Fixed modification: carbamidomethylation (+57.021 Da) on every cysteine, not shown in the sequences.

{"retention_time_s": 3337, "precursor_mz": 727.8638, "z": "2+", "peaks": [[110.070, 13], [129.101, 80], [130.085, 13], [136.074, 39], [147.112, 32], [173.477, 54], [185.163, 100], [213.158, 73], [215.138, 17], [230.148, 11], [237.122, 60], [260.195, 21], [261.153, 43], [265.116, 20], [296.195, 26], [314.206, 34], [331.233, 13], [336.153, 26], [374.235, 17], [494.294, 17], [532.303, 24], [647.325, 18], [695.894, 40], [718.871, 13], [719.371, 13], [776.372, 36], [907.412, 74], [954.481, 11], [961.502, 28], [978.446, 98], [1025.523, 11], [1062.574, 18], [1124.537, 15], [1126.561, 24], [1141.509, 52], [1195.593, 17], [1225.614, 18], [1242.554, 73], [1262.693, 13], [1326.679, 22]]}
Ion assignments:
185.16 → a(2)
978.45 → y(9)
129.10 → y(1)-18
907.41 → y(8)
213.16 → b(2)
1242.55 → y(11)
237.12 → internal TY-28
1141.51 → y(10)
261.15 → y(2)
136.07 → immonium Y
776.37 → y(7)
314.21 → b(3)
147.11 → y(1)
296.20 → b(3)-18
336.15 → internal TYA
532.30 → y(5)
265.12 → internal TY
647.33 → y(6)
215.14 → internal LT
374.24 → y(3)
130.09 → y(1)-17
Potential peptides:
#1 VLTYAMEDSAINK (99%)
Elemental formula: C63H103N15O22S
Calculated monoisotopic mass: 1453.7123 Da
Share of listed intensity explained: 72%
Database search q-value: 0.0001
Source protein: Protein disulfide-isomerase (H4Q32_005533, A0ABQ8N100)
Residues: 367-379
Species: Labeo rohita
Measured neutral mass: 1453.713 Da
Further peaks fit a co-eluting peptide: KTVTAM(ox)DVVYALK (2+), giving b(2) 230.15, y(2) 260.20, y(3) 331.23, y(4) 494.29, y(8) 954.48, y(9) 1025.52, b(11) 1195.59, y(12) 1326.68

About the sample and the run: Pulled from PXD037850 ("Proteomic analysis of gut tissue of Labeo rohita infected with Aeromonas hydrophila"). Species of origin: Labeo rohita. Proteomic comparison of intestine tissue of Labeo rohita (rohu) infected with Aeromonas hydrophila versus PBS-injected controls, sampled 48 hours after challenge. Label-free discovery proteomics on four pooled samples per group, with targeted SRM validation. The digesting enzyme was trypsin. Data were collected with HCD fragmentation on Orbitrap Fusion.